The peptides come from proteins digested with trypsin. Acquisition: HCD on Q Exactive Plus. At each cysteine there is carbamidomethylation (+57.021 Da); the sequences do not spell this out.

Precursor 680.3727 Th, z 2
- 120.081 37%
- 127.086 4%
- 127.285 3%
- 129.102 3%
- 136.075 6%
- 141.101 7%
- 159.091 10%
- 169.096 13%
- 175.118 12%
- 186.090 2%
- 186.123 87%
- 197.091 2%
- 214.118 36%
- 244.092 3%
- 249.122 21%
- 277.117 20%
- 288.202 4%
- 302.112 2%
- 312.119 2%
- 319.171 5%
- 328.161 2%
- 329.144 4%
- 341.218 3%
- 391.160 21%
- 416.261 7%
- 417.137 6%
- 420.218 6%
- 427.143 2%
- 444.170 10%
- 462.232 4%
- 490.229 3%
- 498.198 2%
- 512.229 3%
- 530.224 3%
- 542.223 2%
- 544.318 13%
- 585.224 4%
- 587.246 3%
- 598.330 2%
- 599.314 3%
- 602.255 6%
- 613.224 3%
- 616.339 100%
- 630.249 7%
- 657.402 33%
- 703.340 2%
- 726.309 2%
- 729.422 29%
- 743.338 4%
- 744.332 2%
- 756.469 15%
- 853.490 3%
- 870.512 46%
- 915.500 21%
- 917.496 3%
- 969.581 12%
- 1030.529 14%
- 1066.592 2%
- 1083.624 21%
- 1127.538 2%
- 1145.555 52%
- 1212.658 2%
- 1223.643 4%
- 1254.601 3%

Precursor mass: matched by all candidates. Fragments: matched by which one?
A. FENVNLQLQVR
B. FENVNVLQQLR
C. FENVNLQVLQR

Answer: B

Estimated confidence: 99%
Fragment annotation: 870.512 [y7] | 120.081 [imm. F] | 657.402 [y5] | 391.160 [b3] | 1083.624 [y9] | 249.122 [a2] | 277.117 [b2] | 756.469 [y6] | 544.318 [y4] | 969.581 [y8] | 175.118 [y1] | 416.261 [y3] | 288.202 [y2] | 462.232 [a4] | 853.490 [y7-NH3] | 341.218 [internal-VLQ] | 587.246 [b5-NH3] | 490.229 [b4] | 328.161 [internal-NVN] | 1066.592 [y9-NH3] | 703.340 [b6] | 1212.658 [y10]
Probably mixed in: NVDDWLPVTGSR/2 at m/z 679.84, with 214.118 [b2] | 319.171 [y3] | 329.144 [b3] | 420.218 [y4] | 444.170 [b4] | 616.339 [y6] | 630.249 [b5] | 729.422 [y7] | 743.338 [b6] | 915.500 [y8] | 1030.529 [y9] | 1145.555 [y10]